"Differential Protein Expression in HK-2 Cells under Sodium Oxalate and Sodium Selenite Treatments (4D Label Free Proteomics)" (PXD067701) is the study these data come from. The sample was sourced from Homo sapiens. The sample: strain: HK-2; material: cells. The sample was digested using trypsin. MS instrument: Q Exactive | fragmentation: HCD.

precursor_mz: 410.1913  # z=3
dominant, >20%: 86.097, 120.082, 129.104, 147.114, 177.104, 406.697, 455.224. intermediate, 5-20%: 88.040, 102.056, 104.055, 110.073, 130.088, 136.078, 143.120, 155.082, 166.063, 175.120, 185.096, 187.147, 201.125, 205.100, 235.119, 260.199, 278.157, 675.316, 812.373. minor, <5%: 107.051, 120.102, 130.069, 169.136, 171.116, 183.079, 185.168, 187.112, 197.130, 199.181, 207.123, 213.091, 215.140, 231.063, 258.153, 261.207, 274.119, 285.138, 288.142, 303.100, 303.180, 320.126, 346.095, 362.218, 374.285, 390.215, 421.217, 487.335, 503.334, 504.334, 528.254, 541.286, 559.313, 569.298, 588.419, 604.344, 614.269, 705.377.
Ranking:
- GFDPHFSYMK, almost certain, 99%
Molecular formula: C58H77N13O15S
Monoisotopic mass: 1227.5383 Da
Precursor error: +11.2 ppm
Matched intensity: 57%
Protein's organism: Homo sapiens
Measured neutral mass: 1227.552 Da
Termini: one end was not made by the enzyme
Residues whose order the peaks leave open: G1-F2, S7-Y8
Peaks accounted for: 88.040 -> imm. D, 104.055 -> imm. M, 110.073 -> imm. H, 120.082 -> imm. F, 129.104 -> y1-H2O, 130.088 -> y1-NH3, 136.078 -> imm. Y, 147.114 -> y1, 177.104 -> a2, 185.096 -> internal DP-CO, 205.100 -> b2, 213.091 -> internal DP, 278.157 -> y2, 285.138 -> internal HF, 320.126 -> b3, 406.697 -> y6²⁺, 455.224 -> y7²⁺, 528.254 -> y4, 675.316 -> y5, 812.373 -> y6